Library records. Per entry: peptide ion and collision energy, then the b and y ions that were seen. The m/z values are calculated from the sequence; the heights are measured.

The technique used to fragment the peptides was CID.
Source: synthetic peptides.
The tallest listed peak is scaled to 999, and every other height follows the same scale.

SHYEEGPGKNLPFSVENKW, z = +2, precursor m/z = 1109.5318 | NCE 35
333.1921	12	y2
388.1616	104	b3
447.2350	79	y3
493.2223	7	b9^2
517.2042	102	b4
550.2438	16	b10^2
560.2953	77	y9^2
576.2776	79	y4
646.2467	278	b5
655.3122	7	b12^2
675.3461	71	y5
681.3643	7	y11^2
703.2682	146	b6
728.8464	12	b13^2
758.4014	10	y13^2
762.3781	121	y6
772.3624	19	b14^2
786.9121	39	y14^2
800.3210	17	b7
821.8966	35	b15^2
851.4334	46	y15^2
857.3424	61	b8
886.4179	109	b16^2
909.4465	35	y7
943.4394	188	b17^2
985.4374	179	b9
997.4863	443	y17^2
1006.4993	761	y8
1007.4869	999	b18^2
1066.0157	82	y18^2
1099.4803	48	b10
1119.5834	71	y9
1212.5643	994	b11
1233.6262	168	y10
1309.6172	42	b12
1361.7212	53	y11
1418.7427	70	y12
1456.6855	242	b13
1515.7954	209	y13
1543.7175	92	b14
1572.8169	425	y14
1642.7860	318	b15
1701.8595	99	y15
1771.8286	233	b16
1830.9021	79	y16
1885.8715	79	b17
1993.9655	37	y17

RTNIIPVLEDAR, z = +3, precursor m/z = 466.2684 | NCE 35
175.1190	2	y1
181.0951	1	y3^2
186.6031	1	b3^2
243.1452	9	b4^2
245.6164	1	y4^2
246.1561	24	y2
258.1561	4	b2
299.6872	454	b5^2
302.1585	28	y5^2
348.2136	40	b6^2
351.6927	1	y6^2
361.1830	19	y3
372.1990	18	b3
397.7478	36	b7^2
400.2191	999	y7^2
454.2898	132	b8^2
456.7611	15	y8^2
485.2831	451	b4
490.2256	71	y4
518.8111	30	b9^2
570.3246	1	y10^2
576.3246	17	b10^2
598.3671	459	b5
603.3097	57	y5
611.8431	4	b11^2
695.4199	1	b6
702.3781	13	y6
794.4883	28	b7
799.4308	575	y7
907.5724	1	b8
912.5149	1	y8

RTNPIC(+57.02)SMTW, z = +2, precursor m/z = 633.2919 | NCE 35
205.0972	284	y1
258.1561	15	b2
306.1448	616	y2
372.1990	210	b3
415.2029	31	b7^2
437.1853	80	y3
469.2518	58	b4
480.7231	87	b8^2
524.2173	268	y4
531.2469	926	b9^2
582.3358	472	b5
684.2480	330	y5
742.3665	457	b6
797.3320	94	y6
829.3985	151	b7
894.3848	189	y7
960.4390	857	b8
1008.4277	33	y8
1061.4867	999	b9

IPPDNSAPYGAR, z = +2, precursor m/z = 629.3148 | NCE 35
211.1441	36	b2
246.1561	1	y2
303.1775	3	y3
308.1969	1	b3
361.1850	4	y7^2
418.2065	1	y8^2
423.2238	13	b4
466.2408	1	y4
475.7200	1	y9^2
524.2463	157	y10^2
537.2667	10	b5
563.2936	60	y5
572.7727	999	y11^2
634.3307	8	y6
695.3359	24	b7
721.3628	19	y7
792.3887	2	b8
835.4057	38	y8
950.4326	11	y9
955.4520	4	b9
1012.4734	1	b10
1047.4854	397	y10
1083.5105	4	b11
1144.5382	3	y11

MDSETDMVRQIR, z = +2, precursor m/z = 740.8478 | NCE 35
247.0747	9	b2
288.2030	11	y2
334.1067	11	b3
401.7394	281	y6^2
416.2616	20	y3
459.2529	24	y7^2
463.1493	4	b4
509.7768	90	y8^2
533.2206	5	b9^2
564.1970	12	b5
572.3627	8	y4
574.2980	11	y9^2
597.2499	14	b10^2
617.8141	999	y10^2
671.4311	10	y5
675.3275	23	y11^2
679.2239	29	b6
802.4716	54	y6
810.2644	4	b7
909.3328	5	b8
917.4985	4	y7
1018.5462	3	y8
1065.4340	16	b9
1147.5889	2	y9
1193.4926	16	b10
1234.6208	1	y10
1306.5765	50	b11

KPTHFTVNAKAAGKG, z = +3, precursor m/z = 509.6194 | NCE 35
164.1050	3	b3^2
202.1186	6	y5^2
204.1343	13	y2
226.1550	114	b2
232.6344	14	b4^2
261.1557	36	y3
266.1661	36	y6^2
301.6847	45	y7^2
306.1686	26	b5^2
327.2027	16	b3
332.1928	61	y4
356.6925	105	b6^2
358.7061	85	y8^2
403.2299	256	y5
406.2267	88	b7^2
408.2403	77	y9^2
458.7642	103	y10^2
463.2481	189	b8^2
464.2616	174	b4
498.7667	278	b9^2
531.3250	85	y6
532.2984	156	y11^2
562.8142	77	b10^2
598.3328	80	b11^2
600.8278	269	y12^2
602.3621	94	y7
611.3300	69	b5
633.8513	96	b12^2
651.3517	332	y13^2
662.3621	201	b13^2
699.8781	999	y14^2
712.3777	52	b6
716.4050	203	y8
726.4095	40	b14^2
811.4461	43	b7
815.4734	67	y9
916.5211	55	y10
925.4890	23	b8
996.5261	66	b9
1063.5895	26	y11
1195.6582	2	b11
1200.6484	1	y12

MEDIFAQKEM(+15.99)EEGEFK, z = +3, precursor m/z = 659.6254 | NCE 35
212.1155	1	y3^2
261.0904	74	b2
294.1812	30	y2
305.1476	1	y5^2
376.1173	115	b3
423.2238	2	y3
443.1866	10	y7^2
480.2453	19	y4
482.2339	2	b8^2
489.2014	81	b4
507.7079	7	y8^2
546.7551	15	b9^2
571.7554	94	y9^2
609.2878	21	y5
620.2728	14	b10^2
635.7846	55	y10^2
636.2698	73	b5
671.3032	221	y11^2
684.7941	10	b11^2
707.3069	15	b6
738.3304	22	y6
744.8374	814	y12^2
749.3154	13	b12^2
777.8262	4	b13^2
801.3795	160	y13^2
835.3655	19	b7
842.3475	32	b14^2
858.8929	999	y14^2
885.3658	15	y7
915.8817	18	b15^2
923.4142	252	y15^2
963.4604	4	b8
1014.4084	13	y8
1092.5031	3	b9
1142.5034	8	y9
1239.5385	1	b10
1270.5620	1	y10
1341.5991	1	y11
1368.5811	1	b11
1554.6450	1	b13

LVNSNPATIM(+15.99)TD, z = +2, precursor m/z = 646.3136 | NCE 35
213.1598	13	b2
235.0925	70	y2
327.2027	31	b3
382.1279	290	y3
414.2347	40	b4
495.2119	245	y4
528.2776	599	b5
596.2596	319	y5
625.3304	80	b6
667.2967	24	y6
696.3675	294	b7
764.3495	999	y7
797.4152	252	b8
878.3924	39	y8
910.4993	347	b9
965.4244	34	y9
1057.5347	182	b10
1079.4674	10	y10
1158.5823	7	b11

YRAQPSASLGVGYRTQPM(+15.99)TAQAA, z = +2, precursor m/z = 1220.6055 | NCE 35
360.1878	58	y4
391.2088	38	b3
461.2354	27	y5
519.2674	350	b4
594.3120	51	b12^2
608.2708	51	y6
616.3202	71	b5
655.8115	24	y12^2
703.3522	130	b6
705.3236	425	y7
705.3457	425	y13^2
733.8564	47	y14^2
753.8942	143	b14^2
774.3893	163	b7
790.3985	108	y15^2
804.4181	44	b15^2
833.3822	137	y8
833.9145	65	y16^2
861.4213	299	b8
868.4474	499	b16^2
869.4330	75	y17^2
934.4299	81	y9
974.5054	429	b9
990.4915	246	b18^2
1031.5269	198	b10
1041.0153	304	b19^2
1061.0233	25	y21^2
1090.5310	155	y10
1130.5953	999	b11
1139.0739	72	y22^2
1140.5631	768	b21^2
1176.0817	730	b22^2
1187.6167	583	b12
1253.5942	154	y11
1310.6157	240	y12
1350.6801	173	b13
1466.7057	143	y14
1506.7811	168	b14
1579.7897	103	y15
1666.8218	45	y16
1735.8875	150	b16
1737.8589	58	y17
1824.8909	56	y18
1921.9436	226	y19

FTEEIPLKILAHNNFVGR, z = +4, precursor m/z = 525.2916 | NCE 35
166.1080	1	y3^2
175.1190	7	y1
232.1404	19	y2
249.1234	149	b2
331.2088	35	y3
343.1859	9	y9^3
353.6852	16	y6^2
378.1660	14	b3
380.8806	5	y10^3
422.2146	31	y7^2
423.5789	12	y11^3
457.7332	31	y8^2
461.2736	22	y12^3
478.2773	42	y4
493.6245	161	y13^3
502.9487	61	b13^3
507.2086	139	b4
514.2752	52	y9^2
531.3192	97	y14^3
536.3079	7	b9^2
540.9630	12	b14^3
570.8173	35	y10^2
574.3334	213	y15^3
592.3202	31	y5
620.2926	19	b5
623.0086	7	b16^3
628.3685	8	b11^2
634.8647	38	y11^2
651.0302	999	y17^3
691.4068	23	y12^2
696.8979	11	b12^2
706.3631	43	y6
717.3454	11	b6
739.9332	240	y13^2
753.9194	2	b13^2
796.4752	38	y14^2
810.9409	5	b14^2
830.4294	7	b7
843.4220	9	y7
860.9965	12	y15^2
884.4750	5	b15^2
914.4591	3	y8
925.5178	1	y16^2
958.5244	2	b8
962.5200	1	b17^2
976.0416	1	y17^2
1027.5432	1	y9
1071.6085	3	b9

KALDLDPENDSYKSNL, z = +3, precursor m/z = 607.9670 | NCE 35
200.1394	2	b2
231.1396	4	y4^2
246.1448	11	y2
271.1708	1	b5^2
313.2234	24	b3
328.6843	8	b6^2
333.1768	21	y3
356.1872	15	y6^2
377.2107	33	b7^2
413.7007	19	y7^2
428.2504	51	b4
441.7320	78	b8^2
461.2718	148	y4
470.7222	180	y8^2
498.7535	154	b9^2
535.2435	15	y9^2
541.3344	134	b5
556.2669	250	b10^2
583.7698	242	y10^2
599.7830	204	b11^2
624.3351	185	y5
641.2833	132	y11^2
656.3614	305	b6
681.3146	83	b12^2
697.8253	11	y12^2
711.3672	218	y6
745.3621	77	b13^2
753.4141	19	b7
755.3388	19	y13^2
788.8781	99	b14^2
826.3941	126	y7
845.8996	999	b15^2
882.4567	192	b8
940.4371	66	y8
996.4996	20	b9
1069.4796	3	y9
1111.5266	7	b10
1166.5323	1	y10
1198.5586	2	b11
1281.5593	1	y11
1361.6219	9	b12

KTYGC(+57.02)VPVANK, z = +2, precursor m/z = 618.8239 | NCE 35
230.1499	84	b2
261.1557	211	y2
314.1949	19	y6^2
332.1928	285	y3
355.1705	9	b6^2
393.2133	38	b3
394.2102	23	y7^2
403.6969	47	b7^2
422.7209	5	y8^2
431.2613	56	y4
450.2347	27	b4
453.2311	7	b8^2
488.7497	17	b9^2
504.2526	35	y9^2
528.3140	999	y5
545.7711	53	b10^2
554.7764	57	y10^2
610.2654	959	b5
627.3824	123	y6
709.3338	719	b6
787.4131	147	y7
806.3865	31	b7
844.4346	524	y8
905.4550	443	b8
976.4921	424	b9
1007.4979	790	y9
1090.5350	340	b10
1108.5455	996	y10